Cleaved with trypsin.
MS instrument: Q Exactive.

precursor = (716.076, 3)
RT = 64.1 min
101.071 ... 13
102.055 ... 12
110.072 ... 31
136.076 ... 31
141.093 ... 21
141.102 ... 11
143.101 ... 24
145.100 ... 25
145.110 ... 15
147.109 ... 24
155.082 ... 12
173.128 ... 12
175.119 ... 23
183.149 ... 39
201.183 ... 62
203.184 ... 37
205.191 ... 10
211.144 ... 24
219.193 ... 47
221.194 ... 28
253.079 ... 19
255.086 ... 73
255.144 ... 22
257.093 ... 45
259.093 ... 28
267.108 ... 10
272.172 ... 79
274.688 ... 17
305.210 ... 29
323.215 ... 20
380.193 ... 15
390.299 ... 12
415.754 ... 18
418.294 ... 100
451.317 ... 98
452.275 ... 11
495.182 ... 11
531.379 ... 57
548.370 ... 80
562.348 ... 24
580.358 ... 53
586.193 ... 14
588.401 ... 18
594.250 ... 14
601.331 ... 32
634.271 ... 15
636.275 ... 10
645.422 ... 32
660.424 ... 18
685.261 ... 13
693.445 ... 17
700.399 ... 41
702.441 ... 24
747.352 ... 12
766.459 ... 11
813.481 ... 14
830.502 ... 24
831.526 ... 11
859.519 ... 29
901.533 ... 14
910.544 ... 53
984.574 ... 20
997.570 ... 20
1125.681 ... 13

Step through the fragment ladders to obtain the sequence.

Given a precursor m/z of 716.076 and a charge of 3+, the neutral mass equals 2145.206 Da.

y series from the C-terminal end, starting value H2O + H+ (19.018):
y1 175.119: +156.101 = R
y2 272.172: +97.053 = P
y ion 601.331: +329.159 = unidentified residues
y ion 700.399: +99.068 = V
y ion 813.481: +113.082 = L/I
y ion 910.544: +97.063 = P
y ion 997.570: +87.026 = S
Final y -> MH+: 1148.64 = unidentified residues

Stepping through the b ions from the N-terminus, beginning from a proton (1.007):
b1 418.294: +417.287 = L/I with the terminal +304.21
b2 531.379: +113.085 = L/I
b3 588.401: +57.022 = G
b4 702.441: +114.040 = N
b5 830.502: +128.061 = Q
b6 901.533: +71.031 = A

Joining the ladders at b 901.533 and y 997.570: 248.12 = a gap, perhaps F + T

So far the sequence reads [iTRAQ8plex]-LLGNQA[248.12 Da]SPLV[329.159 Da]PR, with masses in place of the unread parts. Read L as L or I.

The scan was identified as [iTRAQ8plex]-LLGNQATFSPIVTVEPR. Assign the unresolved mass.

248.12 Da is TF, whose residues add up to 248.116.
329.159 Da is TVE, whose residues add up to 329.159.
Total: 2145.210 Da calculated, 2145.206 Da from the precursor.

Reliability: 0.99
Peaks accounted for: 101.071 [imm(Q)] | 102.055 [imm(E)] | 175.119 [y1] | 255.144 [y2-NH3] | 272.172 [y2] | 305.210 [cleaved tag] | 390.299 [a1] | 418.294 [b1] | 531.379 [b2] | 588.401 [b3] | 601.331 [y5] | 700.399 [y6] | 702.441 [b4] | 813.481 [y7] | 830.502 [b5] | 901.533 [b6] | 910.544 [y8] | 984.574 [b7-H2O] | 997.570 [y9]